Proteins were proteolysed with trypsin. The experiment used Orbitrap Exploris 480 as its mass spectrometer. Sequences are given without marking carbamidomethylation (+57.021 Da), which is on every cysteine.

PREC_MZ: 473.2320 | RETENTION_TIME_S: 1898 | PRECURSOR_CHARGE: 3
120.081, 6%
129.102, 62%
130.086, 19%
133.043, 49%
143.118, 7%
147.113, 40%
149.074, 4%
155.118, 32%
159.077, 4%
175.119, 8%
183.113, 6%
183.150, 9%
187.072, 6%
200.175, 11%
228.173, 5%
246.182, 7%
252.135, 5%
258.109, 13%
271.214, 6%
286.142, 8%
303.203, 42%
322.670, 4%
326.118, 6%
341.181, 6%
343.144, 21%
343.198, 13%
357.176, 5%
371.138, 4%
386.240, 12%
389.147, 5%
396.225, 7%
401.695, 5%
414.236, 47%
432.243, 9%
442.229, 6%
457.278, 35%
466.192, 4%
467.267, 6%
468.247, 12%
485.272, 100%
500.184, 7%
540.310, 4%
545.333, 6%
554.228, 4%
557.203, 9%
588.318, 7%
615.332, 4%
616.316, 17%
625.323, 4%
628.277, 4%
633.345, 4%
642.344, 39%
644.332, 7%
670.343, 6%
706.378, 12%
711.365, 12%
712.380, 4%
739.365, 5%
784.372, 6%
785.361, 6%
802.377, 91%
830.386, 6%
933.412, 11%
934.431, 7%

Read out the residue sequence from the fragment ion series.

For the precursor at m/z 473.2320 in charge state 3+, the neutral mass is 1416.674 Da.

Reading from the C-terminal end, the y series starts at water plus a proton (19.018):
y1 147.113: +128.095 = K
y2 246.182: +99.069 = V
y3 303.203: +57.021 = G
y4 432.243: +129.040 = E
y5 545.333: +113.090 = L/I
y6 642.344: +97.011 = N(-17.03)
y7 802.377: +160.033 = C(+57.02)
y8 933.412: +131.035 = M
From the last y ion up to MH+: 484.27 = a gap, not read here

b ions: N-terminus first, starting mass one proton (1.007):
b2 228.173: +227.166 = a gap (could be K + V, in either order)
b3 343.198: +115.025 = D
b4 414.236: +71.038 = A
b5 485.272: +71.036 = A
b6 616.316: +131.044 = M

That gives [227.166 Da]DAAMCN[-17.0265]LEGVK; these steps do not settle the rest. I and L are not distinguished.

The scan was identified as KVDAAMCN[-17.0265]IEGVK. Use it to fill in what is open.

KV weighs 227.163, for the gap of 227.166.
Calculated mass 1416.674 Da; observed 1416.674 Da.

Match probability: 90%
Annotation: 129.102 = y1-H2O; 130.086 = y1-NH3; 133.043 = C(cam) immonium; 147.113 = y1; 159.077 = DA-CO internal; 187.072 = DA internal; 200.175 = a2; 228.173 = b2; 246.182 = y2; 258.109 = DAA internal; 286.142 = VDA internal; 303.203 = y3; 343.198 = b3; 357.176 = VDAA internal; 371.138 = CN[-17.0265]I internal; 386.240 = a4; 389.147 = DAAM internal; 396.225 = b4-H2O; 401.695 = y7++; 414.236 = b4; 432.243 = y4; 457.278 = a5; 467.267 = b5-H2O; 468.247 = b5-NH3; 485.272 = b5; 500.184 = CN[-17.0265]IE internal; 545.333 = y5; 588.318 = a6; 616.316 = b6; 625.323 = y6-NH3; 642.344 = y6; 784.372 = y7-H2O; 785.361 = y7-NH3; 802.377 = y7; 933.412 = y8